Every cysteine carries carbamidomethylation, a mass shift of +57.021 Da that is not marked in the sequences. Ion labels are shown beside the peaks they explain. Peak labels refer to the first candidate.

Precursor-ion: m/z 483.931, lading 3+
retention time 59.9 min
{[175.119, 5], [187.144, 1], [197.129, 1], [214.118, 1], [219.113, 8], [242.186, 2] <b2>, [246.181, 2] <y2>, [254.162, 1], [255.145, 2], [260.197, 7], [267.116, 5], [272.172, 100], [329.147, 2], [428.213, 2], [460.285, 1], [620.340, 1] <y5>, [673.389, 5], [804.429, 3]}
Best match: LKENLMTPNYVK
Assignment confidence: 0.90
Elemental formula: C65H108N16O19S; Theoretical neutral mass: 1448.7697 Da; Backbone bonds with an ion: 3 of 11; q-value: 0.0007; Protein: Presequence protease, mitochondrial (A0A8R2R3P3); Position in protein: 473-484; Organism: Bombyx mori; Measured neutral mass: 1448.771 Da; Order not fixed by the main ion series: L1-K2, E3-T7, P8-Y10, V11-K12

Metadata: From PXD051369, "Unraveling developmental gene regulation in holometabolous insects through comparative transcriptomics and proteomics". Derived from Bombyx mori. Recorded for this sample: material: whole animal; time: egg, freshly laid (white); stage: egg. The digesting enzyme was trypsin. MS/MS on Orbitrap Exploris 480, fragmentation by HCD.